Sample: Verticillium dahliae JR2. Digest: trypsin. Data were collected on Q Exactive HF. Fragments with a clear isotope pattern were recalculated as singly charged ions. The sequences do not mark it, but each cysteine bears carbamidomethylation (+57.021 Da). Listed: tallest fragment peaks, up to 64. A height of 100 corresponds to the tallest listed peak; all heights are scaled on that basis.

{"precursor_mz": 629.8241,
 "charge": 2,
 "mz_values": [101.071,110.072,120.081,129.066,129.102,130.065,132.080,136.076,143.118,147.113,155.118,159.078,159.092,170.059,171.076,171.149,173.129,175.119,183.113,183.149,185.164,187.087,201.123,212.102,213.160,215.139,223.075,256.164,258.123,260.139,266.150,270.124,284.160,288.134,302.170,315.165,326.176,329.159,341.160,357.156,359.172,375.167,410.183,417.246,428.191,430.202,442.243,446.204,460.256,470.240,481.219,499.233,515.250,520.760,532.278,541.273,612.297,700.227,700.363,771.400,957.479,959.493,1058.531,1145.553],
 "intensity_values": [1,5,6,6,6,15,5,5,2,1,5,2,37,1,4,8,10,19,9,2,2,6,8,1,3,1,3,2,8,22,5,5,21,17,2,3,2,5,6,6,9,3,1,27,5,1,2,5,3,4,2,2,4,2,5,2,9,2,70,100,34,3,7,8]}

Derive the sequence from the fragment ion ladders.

Converting the precursor at m/z 629.8241 (2+) to neutral mass gives 1257.634 Da.

y series, read from the C-terminus, starting from water plus a proton (19.018):
y1 175.119: +156.101 = R
y3 417.246: +242.127 = maybe E + L/I, or K + N; order not shown
y4 532.278: +115.032 = D
y6 700.363: +168.085 = maybe A + P; order not shown
y7 771.400: +71.037 = A
y8 957.479: +186.079 = W
y9 1058.531: +101.052 = T
y10 1145.553: +87.022 = S
End of the y ladder to MH+: 113.09 = L/I

Reading from the N-terminal end, the b series starts at a proton (1.007):
b2 201.123: +200.116 = maybe L/I + S, or T + V; order not shown
b3 302.170: +101.047 = T

From these steps alone: LSTWA[gap 168.085]D[gap 242.127]R. Mass does not tell L from I, so L stands for either.

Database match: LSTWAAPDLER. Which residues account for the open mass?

- AP: calculated 168.090, observed 168.085
- LE: calculated 242.127, observed 242.127
Total: 1257.635 Da calculated, 1257.634 Da from the precursor.

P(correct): 99%
Interpreted peaks:
- y7, 771.400
- y6, 700.363
- immonium W, 159.092
- y8, 957.479
- y3, 417.246
- int. TW-CO, 260.139
- b3-H2O, 284.160
- y1, 175.119
- int. TW, 288.134
- a2, 173.129
- int. TWA, 359.172
- y5-NH3, 612.297
- b2-H2O, 183.113
- int. WA, 258.123
- y10, 1145.553
- b2, 201.123
- y9, 1058.531
- int. TWA-H2O, 341.160
- int. STW-H2O, 357.156
- int. WAA, 329.159
- int. TW-H2O, 270.124
- int. STWA, 446.204
- y4, 532.278
- b4-H2O, 470.240
- y4-NH3, 515.250
- y5++, 315.165
- int. STW, 375.167
- b5-H2O, 541.273
- b3, 302.170
- y9-H2O++, 520.760